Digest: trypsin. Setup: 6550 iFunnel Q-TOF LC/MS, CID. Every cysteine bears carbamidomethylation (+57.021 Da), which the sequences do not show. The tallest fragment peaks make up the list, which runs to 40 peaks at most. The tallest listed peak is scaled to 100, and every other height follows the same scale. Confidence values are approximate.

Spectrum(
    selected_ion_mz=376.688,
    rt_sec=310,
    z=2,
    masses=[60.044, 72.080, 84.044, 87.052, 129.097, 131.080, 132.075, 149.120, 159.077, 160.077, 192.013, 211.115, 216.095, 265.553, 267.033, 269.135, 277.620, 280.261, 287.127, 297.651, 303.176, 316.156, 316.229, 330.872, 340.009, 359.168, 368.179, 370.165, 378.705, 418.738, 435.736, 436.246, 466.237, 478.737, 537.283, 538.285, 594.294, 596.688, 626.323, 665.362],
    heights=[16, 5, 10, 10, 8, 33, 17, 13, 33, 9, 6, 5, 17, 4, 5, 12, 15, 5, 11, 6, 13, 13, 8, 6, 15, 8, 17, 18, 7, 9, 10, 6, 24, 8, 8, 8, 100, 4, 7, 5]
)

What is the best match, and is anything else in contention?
{"SAGAYGAR": "90%"}

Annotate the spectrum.
594.294 [y6+]; 159.077 [b2+]; 131.080 [a2+]; 466.237 [y4+]; 216.095 [b3+]; 368.179 [parent-NH3++]; 60.044 [a1+]; 303.176 [y3+]; 537.283 [y5+]; 297.651 [y6++]